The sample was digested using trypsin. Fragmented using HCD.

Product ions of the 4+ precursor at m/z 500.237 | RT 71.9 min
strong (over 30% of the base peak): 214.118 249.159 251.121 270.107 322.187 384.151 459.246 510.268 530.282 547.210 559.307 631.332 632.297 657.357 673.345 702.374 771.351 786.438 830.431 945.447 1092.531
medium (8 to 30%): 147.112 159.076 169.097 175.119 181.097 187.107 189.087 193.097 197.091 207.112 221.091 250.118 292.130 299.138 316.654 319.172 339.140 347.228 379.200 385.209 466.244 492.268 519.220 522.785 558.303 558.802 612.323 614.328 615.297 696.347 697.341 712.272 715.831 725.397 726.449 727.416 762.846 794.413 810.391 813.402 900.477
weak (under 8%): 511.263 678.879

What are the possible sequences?
LYYQSNHFDQATAHFR
Confidence in the match: 0.99

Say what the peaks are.
| m/z | ion |
|---|---|
| 175.119 | y1 |
| 249.159 | a2 |
| 322.187 | y2 |
| 339.140 | int(SNH) |
| 459.246 | y3 |
| 530.282 | y4 |
| 615.297 | y10²⁺ |
| 631.332 | y5 |
| 702.374 | y6 |
| 715.831 | y12²⁺ |
| 771.351 | y13-NH3²⁺ |
| 813.402 | y7-NH3 |
| 830.431 | y7 |
| 945.447 | y8 |
| 1092.531 | y9 |
Likely also present: VNLNPDSLK (2+, m/z 500.28): y1 147.112, b2 214.118, y3 347.228, y5 559.307, y7 786.438, y8 900.477